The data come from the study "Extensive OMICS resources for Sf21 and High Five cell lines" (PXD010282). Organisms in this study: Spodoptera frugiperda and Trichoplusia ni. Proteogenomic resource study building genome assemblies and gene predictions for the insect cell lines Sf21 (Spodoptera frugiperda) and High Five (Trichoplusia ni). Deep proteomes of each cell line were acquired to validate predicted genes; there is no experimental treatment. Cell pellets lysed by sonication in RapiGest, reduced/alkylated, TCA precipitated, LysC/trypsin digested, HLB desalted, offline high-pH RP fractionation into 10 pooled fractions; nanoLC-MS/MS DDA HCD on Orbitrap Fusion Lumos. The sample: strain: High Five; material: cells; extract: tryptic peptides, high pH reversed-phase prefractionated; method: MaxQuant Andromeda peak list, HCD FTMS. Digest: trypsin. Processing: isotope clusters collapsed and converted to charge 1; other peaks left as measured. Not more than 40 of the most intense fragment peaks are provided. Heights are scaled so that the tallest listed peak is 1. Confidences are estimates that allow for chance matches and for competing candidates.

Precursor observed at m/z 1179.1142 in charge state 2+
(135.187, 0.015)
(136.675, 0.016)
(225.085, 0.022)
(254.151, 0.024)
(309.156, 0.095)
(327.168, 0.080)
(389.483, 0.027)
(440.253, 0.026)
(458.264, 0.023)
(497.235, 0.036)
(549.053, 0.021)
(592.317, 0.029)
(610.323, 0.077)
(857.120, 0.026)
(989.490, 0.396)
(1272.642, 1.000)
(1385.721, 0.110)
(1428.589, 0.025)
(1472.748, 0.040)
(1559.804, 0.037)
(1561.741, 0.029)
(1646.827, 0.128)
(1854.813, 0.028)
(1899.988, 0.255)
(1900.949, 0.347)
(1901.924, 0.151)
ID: GVTSLPGVSSSIPSVPTAESIESR
Confidence: strong
Formula: C100H169N27O38
Error: +0.7 ppm
Matched intensity: 69%
Backbone bonds with an ion: 7 of 23
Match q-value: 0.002
Protein's organism: Trichoplusia ni
Observed mass: 2356.214 Da
Identified fragments:
(135.187, 0.015) none
(136.675, 0.016) none
(225.085, 0.022) none
(254.151, 0.024) internal PGV
(309.156, 0.095) none
(327.168, 0.080) b4-H2O
(389.483, 0.027) none
(440.253, 0.026) b5-H2O
(458.264, 0.023) b5
(497.235, 0.036) none
(549.053, 0.021) none
(592.317, 0.029) none
(610.323, 0.077) none
(857.120, 0.026) none
(989.490, 0.396) y9
(1272.642, 1.000) y12
(1385.721, 0.110) y13
(1428.589, 0.025) none
(1472.748, 0.040) y14
(1559.804, 0.037) y15
(1561.741, 0.029) none
(1646.827, 0.128) y16
(1854.813, 0.028) none
(1899.988, 0.255) y19
(1900.949, 0.347) none
(1901.924, 0.151) none